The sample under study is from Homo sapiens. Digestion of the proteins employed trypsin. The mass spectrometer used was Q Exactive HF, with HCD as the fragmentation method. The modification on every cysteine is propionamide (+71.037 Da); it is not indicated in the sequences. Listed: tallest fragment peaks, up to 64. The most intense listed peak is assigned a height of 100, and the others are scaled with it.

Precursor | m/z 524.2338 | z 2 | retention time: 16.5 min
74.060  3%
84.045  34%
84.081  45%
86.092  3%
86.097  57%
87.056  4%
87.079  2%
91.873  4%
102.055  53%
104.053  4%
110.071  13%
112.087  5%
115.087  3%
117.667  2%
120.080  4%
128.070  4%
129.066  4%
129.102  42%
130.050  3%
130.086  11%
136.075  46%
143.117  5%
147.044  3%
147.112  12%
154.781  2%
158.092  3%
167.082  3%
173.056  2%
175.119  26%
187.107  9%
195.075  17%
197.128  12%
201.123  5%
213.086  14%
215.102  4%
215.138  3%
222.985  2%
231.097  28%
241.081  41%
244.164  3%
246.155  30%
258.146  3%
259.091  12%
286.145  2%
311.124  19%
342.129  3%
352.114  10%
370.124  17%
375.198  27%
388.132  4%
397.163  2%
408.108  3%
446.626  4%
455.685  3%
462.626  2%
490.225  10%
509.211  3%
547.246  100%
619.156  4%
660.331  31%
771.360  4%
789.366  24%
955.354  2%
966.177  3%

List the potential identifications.
EEELGDEAR (prob. 99%)

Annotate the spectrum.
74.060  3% unknown
84.045  34% immonium E-H2O
84.081  45% unknown
86.092  3% unknown
86.097  57% immonium L/I
87.056  4% unknown
87.079  2% unknown
91.873  4% unknown
102.055  53% a1
104.053  4% unknown
110.071  13% unknown
112.087  5% immonium R-NH3
115.087  3% unknown
117.667  2% unknown
120.080  4% unknown
128.070  4% unknown
129.066  4% unknown
129.102  42% unknown
130.050  3% unknown
130.086  11% unknown
136.075  46% unknown
143.117  5% unknown
147.044  3% unknown
147.112  12% unknown
154.781  2% unknown
158.092  3% y1-NH3
167.082  3% unknown
173.056  2% GD internal
175.119  26% y1
187.107  9% unknown
195.075  17% unknown
197.128  12% unknown
201.123  5% unknown
213.086  14% unknown
215.102  4% unknown
215.138  3% unknown
222.985  2% unknown
231.097  28% a2
241.081  41% b2-H2O
244.164  3% unknown
246.155  30% y2
258.146  3% unknown
259.091  12% b2
286.145  2% unknown
311.124  19% unknown
342.129  3% unknown
352.114  10% unknown
370.124  17% b3-H2O
375.198  27% y3
388.132  4% b3
397.163  2% unknown
408.108  3% unknown
446.626  4% unknown
455.685  3% unknown
462.626  2% unknown
490.225  10% y4
509.211  3% unknown
547.246  100% y5
619.156  4% unknown
660.331  31% y6
771.360  4% y7-H2O
789.366  24% y7
955.354  2% unknown
966.177  3% unknown

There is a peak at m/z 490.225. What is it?
m/z 490.225 = y4; the last 4 residues (DEAR), charge 1+.

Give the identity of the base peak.
The peak at m/z 547.246 comes from y5, that is, the last 5 residues (GDEAR), charge 1+.